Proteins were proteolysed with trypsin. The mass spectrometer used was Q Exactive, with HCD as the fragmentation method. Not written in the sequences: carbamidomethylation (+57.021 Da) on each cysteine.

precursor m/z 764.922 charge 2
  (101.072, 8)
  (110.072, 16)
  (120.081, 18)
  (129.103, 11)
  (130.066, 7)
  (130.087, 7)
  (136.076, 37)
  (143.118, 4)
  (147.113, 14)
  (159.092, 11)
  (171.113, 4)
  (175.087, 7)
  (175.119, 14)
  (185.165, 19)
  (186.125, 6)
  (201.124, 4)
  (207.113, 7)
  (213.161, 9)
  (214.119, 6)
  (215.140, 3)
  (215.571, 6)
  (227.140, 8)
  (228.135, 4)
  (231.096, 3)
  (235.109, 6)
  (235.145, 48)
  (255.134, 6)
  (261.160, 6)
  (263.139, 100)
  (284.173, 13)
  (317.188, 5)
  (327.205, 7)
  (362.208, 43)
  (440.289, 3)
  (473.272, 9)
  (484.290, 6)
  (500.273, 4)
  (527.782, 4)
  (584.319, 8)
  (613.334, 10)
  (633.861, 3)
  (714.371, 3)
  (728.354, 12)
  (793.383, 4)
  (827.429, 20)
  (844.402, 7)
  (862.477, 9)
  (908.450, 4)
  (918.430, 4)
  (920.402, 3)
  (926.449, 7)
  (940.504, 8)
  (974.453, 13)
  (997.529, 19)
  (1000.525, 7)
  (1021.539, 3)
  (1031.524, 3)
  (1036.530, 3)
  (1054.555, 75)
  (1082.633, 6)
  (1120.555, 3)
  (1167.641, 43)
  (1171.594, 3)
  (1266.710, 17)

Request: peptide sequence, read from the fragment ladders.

Converting the precursor at m/z 764.922 (2+) to neutral mass gives 1527.829 Da.

Stepping through the y ions from the C-terminus, beginning from water plus a proton (19.018):
y1 147.113: +128.095 = K
y2 284.173: +137.060 = H
y4 484.290: +200.117 = a gap that fits L/I + S, or T + V (order open)
y5 613.334: +129.044 = E
y6 728.354: +115.020 = D
y7 827.429: +99.075 = V
y8 940.504: +113.075 = L/I
y9 997.529: +57.025 = G
y10 1054.555: +57.026 = G
y11 1167.641: +113.086 = L/I
y12 1266.710: +99.069 = V
From the end of the y ladder to the whole peptide (MH+): 262.13 = a gap that fits V + Y (order open)

From a start of one proton (1.007), the b ions read from the N-terminal end:
b2 263.139: +262.132 = a gap that fits V + Y (order open)
b3 362.208: +99.069 = V

These singly charged ions give only part of the sequence: (262.132 Da)VLGGLVDE(200.117 Da)HK. L = Leu or Ile.

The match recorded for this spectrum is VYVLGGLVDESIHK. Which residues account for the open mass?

VY accounts for the 262.132 gap (calc. 262.132).
SI accounts for the 200.117 gap (calc. 200.116).
The whole peptide comes to 1527.830 Da, against 1527.829 measured.

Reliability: 0.99
Peak annotations:
| m/z | ion |
|---|---|
| 110.072 | imm. H |
| 129.103 | y1-18 |
| 130.087 | y1-17 |
| 136.076 | imm. Y |
| 143.118 | internal LG-28 |
| 147.113 | y1 |
| 171.113 | internal LG |
| 185.165 | internal VL-28 |
| 201.124 | internal SI |
| 213.161 | internal VL |
| 228.135 | internal LGG |
| 235.145 | a2 |
| 263.139 | b2 |
| 284.173 | y2 |
| 327.205 | internal VLGG |
| 362.208 | b3 |
| 484.290 | y4 |
| 527.782 | y10^2+ |
| 584.319 | y11^2+ |
| 613.334 | y5 |
| 633.861 | y12^2+ |
| 728.354 | y6 |
| 827.429 | y7 |
| 940.504 | y8 |
| 997.529 | y9 |
| 1054.555 | y10 |
| 1167.641 | y11 |
| 1266.710 | y12 |